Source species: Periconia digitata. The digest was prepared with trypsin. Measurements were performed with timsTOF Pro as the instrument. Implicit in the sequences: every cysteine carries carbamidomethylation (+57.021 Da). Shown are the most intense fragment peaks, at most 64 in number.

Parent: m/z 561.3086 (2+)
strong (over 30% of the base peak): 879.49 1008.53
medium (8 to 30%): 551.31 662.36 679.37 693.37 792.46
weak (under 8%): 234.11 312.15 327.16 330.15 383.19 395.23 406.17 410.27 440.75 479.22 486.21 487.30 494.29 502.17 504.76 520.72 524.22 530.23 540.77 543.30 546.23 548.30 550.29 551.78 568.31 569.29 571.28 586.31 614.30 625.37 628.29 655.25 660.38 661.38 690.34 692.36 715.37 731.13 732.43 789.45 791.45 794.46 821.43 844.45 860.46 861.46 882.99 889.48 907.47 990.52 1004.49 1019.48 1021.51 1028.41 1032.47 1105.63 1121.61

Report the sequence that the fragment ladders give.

Taking the precursor at m/z 561.3086 with its charge of 2+, we get a neutral mass of 1120.603 Da.

y ladder, read from the C-terminal end, beginning with water plus a proton (19.018):
y? 395.23: +376.21 = an open gap
y? 494.29: +99.06 = V
y? 551.31: +57.02 = G
y? 679.37: +128.06 = Q
y? 792.46: +113.09 = L/I
y? 879.49: +87.03 = S
y? 1008.53: +129.04 = E
Intact peptide (MH+) less the final y ion: 113.08 = L/I

From these steps alone: LESLQGV<gap 376.21>. Mass does not tell L from I, so L stands for either.

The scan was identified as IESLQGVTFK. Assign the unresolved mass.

The gap of 376.21 is TFK, calculated 376.211.
Calculated mass 1120.613 Da; observed 1120.603 Da.

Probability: 99%
Labelled peaks:
- b3-H2O, 312.15
- y3, 395.23
- y4, 494.29
- y9^2, 504.76
- y5, 551.31
- y6, 679.37
- y7, 792.46
- y8-H2O, 861.46
- y8, 879.49
- y9-H2O, 990.52
- y9, 1008.53
- p, 1121.61